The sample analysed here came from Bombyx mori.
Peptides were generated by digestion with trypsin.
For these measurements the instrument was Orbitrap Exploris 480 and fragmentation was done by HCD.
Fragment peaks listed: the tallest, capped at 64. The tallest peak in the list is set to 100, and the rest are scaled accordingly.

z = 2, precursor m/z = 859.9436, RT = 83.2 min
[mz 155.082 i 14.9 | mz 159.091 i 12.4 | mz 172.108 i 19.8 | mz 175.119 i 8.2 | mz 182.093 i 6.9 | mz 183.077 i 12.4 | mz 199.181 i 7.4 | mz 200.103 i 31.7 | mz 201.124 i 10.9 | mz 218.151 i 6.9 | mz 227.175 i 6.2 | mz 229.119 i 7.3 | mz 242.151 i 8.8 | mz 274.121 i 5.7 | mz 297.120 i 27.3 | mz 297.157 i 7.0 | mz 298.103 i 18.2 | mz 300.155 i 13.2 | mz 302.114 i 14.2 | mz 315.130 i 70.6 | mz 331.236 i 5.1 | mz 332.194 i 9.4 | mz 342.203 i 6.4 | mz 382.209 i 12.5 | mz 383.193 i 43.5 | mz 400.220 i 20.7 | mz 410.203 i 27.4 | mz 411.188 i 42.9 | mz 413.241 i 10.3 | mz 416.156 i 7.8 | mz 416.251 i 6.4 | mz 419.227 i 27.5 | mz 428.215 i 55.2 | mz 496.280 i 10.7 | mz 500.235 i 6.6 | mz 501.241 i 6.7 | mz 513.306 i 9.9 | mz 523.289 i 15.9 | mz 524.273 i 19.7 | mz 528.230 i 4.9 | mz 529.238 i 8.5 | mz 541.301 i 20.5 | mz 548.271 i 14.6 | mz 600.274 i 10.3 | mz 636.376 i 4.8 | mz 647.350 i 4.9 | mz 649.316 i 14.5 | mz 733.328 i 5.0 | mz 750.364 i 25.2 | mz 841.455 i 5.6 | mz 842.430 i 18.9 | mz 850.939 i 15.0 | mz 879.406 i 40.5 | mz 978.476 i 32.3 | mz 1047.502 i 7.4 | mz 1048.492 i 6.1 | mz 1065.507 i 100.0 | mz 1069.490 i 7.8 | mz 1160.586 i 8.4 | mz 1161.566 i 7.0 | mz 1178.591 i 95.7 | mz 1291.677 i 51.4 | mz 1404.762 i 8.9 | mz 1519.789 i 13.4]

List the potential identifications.
QADIILSVETTESNAK
Probability correct: 0.99

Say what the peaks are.
y10 1065.507; y11 1178.591; b3 315.130; b4 428.215; y12 1291.677; b4-NH3 411.188; y8 879.406; y9 978.476; b2 200.103; y4 419.227; b4-H2O 410.203; b3-H2O 297.120; y7 750.364; a4 400.220; b5 541.301; a2 172.108; b5-NH3 524.273; b3-NH3 298.103; b5-H2O 523.289; parent-H2O++ 850.939; y5 548.271; y6 649.316; y14 1519.789; int(ADI) 300.155; b2-NH3 183.077; y2-NH3 201.124; int(ADII) 413.241; a5 513.306; y3 332.194; y13 1404.762; y11-H2O 1160.586; int(II-CO) 199.181; y10-H2O 1047.502; int(DI) 229.119; y11-NH3 1161.566; y2 218.151; b2-H2O 182.093; int(DII) 342.203; int(II) 227.175; b6-H2O 636.376

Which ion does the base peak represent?
The peak at m/z 1065.507 is the ion y10, which here means the last 10 residues (SVETTESNAK), charge 1+.

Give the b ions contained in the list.
b2, b3, b4 and b5.

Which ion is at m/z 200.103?
m/z 200.103 is identified as b2, representing the first 2 residues (QA), charge 1+.

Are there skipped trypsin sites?
No missed cleavages.